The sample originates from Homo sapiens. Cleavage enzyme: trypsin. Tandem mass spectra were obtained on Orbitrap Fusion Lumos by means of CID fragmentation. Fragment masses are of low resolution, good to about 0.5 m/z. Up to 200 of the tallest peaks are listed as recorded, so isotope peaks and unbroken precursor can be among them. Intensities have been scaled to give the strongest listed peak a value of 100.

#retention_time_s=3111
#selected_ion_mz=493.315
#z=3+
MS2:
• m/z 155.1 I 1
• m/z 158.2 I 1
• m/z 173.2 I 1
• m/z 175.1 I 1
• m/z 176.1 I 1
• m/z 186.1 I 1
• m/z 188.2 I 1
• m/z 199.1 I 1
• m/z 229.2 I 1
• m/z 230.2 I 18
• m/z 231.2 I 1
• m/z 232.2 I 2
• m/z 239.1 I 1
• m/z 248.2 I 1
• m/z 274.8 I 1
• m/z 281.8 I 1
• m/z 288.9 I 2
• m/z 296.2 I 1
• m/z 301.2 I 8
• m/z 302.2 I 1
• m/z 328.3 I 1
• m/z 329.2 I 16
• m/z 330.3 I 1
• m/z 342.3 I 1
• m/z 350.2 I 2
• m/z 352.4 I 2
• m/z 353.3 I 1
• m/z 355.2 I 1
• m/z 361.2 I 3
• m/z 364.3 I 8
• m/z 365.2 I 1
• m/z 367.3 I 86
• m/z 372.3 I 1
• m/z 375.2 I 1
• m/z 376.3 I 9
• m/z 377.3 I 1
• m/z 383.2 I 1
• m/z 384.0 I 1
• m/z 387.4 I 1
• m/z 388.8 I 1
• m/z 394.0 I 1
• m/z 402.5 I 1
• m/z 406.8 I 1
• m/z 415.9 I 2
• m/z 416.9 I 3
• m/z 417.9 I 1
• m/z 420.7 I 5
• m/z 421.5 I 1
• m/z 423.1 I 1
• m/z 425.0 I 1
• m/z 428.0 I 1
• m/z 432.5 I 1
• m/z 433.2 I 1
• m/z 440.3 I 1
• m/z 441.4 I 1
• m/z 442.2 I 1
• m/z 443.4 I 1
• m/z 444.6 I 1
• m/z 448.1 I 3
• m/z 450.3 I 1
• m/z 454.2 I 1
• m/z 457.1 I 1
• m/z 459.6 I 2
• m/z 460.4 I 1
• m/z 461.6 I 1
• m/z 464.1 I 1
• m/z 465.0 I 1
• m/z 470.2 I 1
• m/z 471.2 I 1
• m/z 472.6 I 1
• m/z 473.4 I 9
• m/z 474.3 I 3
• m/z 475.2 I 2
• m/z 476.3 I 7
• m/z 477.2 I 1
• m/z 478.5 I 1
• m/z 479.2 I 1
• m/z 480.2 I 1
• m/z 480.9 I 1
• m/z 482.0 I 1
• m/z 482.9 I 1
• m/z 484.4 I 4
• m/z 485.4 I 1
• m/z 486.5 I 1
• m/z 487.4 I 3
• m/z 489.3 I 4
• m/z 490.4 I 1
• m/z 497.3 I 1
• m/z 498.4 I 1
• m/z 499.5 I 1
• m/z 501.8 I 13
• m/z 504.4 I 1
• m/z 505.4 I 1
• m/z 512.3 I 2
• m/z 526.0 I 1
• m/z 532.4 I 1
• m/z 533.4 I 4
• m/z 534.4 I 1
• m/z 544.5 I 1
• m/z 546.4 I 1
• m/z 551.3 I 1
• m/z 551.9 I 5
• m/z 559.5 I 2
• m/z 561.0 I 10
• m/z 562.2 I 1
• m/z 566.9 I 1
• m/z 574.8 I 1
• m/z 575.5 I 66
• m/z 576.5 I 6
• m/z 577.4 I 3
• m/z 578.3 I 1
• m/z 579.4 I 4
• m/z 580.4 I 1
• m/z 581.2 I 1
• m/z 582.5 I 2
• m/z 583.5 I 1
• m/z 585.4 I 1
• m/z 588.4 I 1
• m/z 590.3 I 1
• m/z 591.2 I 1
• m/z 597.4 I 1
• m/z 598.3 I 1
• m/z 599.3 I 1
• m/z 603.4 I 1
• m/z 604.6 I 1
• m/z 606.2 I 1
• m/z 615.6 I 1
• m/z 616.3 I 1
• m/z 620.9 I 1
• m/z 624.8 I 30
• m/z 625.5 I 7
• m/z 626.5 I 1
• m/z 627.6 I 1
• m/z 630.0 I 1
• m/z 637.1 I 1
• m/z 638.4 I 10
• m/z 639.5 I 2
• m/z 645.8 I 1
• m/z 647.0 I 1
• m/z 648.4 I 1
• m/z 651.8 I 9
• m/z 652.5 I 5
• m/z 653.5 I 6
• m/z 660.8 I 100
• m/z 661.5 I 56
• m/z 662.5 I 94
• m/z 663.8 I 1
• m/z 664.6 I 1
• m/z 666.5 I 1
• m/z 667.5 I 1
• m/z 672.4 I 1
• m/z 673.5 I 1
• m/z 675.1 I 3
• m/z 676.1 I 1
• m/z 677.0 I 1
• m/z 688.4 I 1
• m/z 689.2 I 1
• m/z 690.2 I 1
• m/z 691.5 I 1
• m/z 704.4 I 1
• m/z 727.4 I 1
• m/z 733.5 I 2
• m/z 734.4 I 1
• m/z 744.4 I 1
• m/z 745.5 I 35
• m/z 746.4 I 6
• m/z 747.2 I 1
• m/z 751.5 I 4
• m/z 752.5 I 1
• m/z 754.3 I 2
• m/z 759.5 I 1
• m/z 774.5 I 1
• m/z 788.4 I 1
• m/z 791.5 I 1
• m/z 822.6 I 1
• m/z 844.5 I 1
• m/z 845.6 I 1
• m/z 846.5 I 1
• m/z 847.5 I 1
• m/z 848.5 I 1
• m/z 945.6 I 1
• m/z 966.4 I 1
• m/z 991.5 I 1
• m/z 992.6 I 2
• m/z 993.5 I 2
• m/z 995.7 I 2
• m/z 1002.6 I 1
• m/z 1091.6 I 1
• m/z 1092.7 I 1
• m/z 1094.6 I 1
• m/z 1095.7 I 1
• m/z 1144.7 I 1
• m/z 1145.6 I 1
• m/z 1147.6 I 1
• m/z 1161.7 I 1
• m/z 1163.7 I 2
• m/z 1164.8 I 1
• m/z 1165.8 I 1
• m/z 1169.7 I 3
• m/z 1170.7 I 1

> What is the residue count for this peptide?
7 residues long.

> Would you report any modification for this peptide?
Yes, the peptide is modified: a TMT 6/10/11-plex tag on the N-terminus, a TMT 6/10/11-plex tag on K6 and a TMT 6/10/11-plex tag on K7.

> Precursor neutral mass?
1476.923 Da [(m/z − 1.00728) × 3].

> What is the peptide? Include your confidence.
[TMT6plex]-VFGPDK[TMT6plex]K[TMT6plex]
Confidence: 99%

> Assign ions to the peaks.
[(301.2, "a1"), (329.2, "b1"), (364.3, "b5-H2O(2+)"), (367.3, "y2(2+)"), (376.3, "y1"), (377.3, "y1 iso1"), (473.4, "y4(2+)"), (476.3, "b2"), (477.2, "b2 iso1"), (487.4, "precursor-H2O(3+)"), (501.8, "y5(2+)"), (533.4, "b3"), (534.4, "b3 iso1"), (551.9, "b6(2+)"), (575.5, "y6(2+)"), (733.5, "y2"), (734.4, "y2 iso1"), (745.5, "b5"), (746.4, "b5 iso1")]